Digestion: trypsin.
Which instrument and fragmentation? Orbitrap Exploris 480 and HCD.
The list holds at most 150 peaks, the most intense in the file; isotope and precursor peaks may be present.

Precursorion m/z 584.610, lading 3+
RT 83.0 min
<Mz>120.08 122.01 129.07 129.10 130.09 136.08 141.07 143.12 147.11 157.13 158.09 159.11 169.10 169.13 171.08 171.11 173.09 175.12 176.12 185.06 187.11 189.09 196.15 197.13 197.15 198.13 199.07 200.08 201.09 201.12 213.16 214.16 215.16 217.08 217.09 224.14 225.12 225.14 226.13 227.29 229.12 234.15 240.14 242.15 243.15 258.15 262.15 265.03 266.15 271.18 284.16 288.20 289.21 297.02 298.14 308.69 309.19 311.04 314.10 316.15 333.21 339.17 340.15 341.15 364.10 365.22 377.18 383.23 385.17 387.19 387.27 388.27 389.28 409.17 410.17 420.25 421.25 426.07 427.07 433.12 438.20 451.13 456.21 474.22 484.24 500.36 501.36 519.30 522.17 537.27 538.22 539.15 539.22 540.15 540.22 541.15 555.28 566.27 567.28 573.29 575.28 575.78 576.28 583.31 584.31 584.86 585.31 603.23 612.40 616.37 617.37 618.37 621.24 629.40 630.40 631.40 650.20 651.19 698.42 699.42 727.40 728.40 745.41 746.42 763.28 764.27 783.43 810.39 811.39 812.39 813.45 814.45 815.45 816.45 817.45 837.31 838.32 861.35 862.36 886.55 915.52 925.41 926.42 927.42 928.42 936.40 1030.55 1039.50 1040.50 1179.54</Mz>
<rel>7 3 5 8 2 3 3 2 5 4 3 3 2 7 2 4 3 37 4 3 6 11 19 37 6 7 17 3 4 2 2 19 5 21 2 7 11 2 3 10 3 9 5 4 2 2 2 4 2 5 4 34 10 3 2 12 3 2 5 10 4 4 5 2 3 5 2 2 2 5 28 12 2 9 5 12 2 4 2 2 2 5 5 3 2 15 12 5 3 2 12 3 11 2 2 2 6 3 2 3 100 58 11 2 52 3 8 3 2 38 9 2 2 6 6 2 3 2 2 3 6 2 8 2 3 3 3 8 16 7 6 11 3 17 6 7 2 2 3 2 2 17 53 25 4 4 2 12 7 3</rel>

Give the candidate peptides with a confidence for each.
1) SEVASVC[Methylthio]DVAEPVSVSK, probability 0.99

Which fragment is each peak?
616.37 -> y6, 217.08 -> b2, 816.45 -> y8, 199.07 -> b2-H2O, 420.25 -> y4, 308.69 -> y6^2, 189.09 -> a2, 316.15 -> b3, 617.37 -> y6 iso1, 234.15 -> y2, 745.41 -> y7, 129.10 -> y1-H2O, 837.31 -> b8, 817.45 -> y8 iso1, 727.40 -> y7-H2O, 555.28 -> b6-H2O, 240.14 -> internal-VAS-H2O, 456.21 -> b5-H2O, 387.19 -> b4, 451.13 -> internal-SVC[Methylthio]D, 147.11 -> y1, 284.16 -> internal-PVS, 333.21 -> y3, 309.19 -> y6^2 iso1, 1179.54 -> y11, 364.10 -> internal-VC[Methylthio]D, 474.22 -> b5, 200.08 -> b2-H2O iso1, 573.29 -> b6, 258.15 -> internal-VAS, 266.15 -> internal-PVS-H2O, 298.14 -> b3-H2O, 728.40 -> y7-H2O iso1, 746.42 -> y7 iso1, 838.32 -> b8 iso1, 1030.55 -> y10, 383.23 -> internal-PVSV, 130.09 -> y1-NH3, 618.37 -> y6 iso2, 421.25 -> y4 iso1, 915.52 -> y9

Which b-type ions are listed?
b2, b3, b4, b5, b6 and b8.

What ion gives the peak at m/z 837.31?
Identity of m/z 837.31: b8 - the first 8 residues (SEVASVCD), charge 1+.

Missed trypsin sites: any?
Zero.

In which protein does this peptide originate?
Ribosomal RNA processing protein 1 homolog (AXX17_At5g20560, A0A178U9N3), residues 402 to 418 (shared; other genes: 4).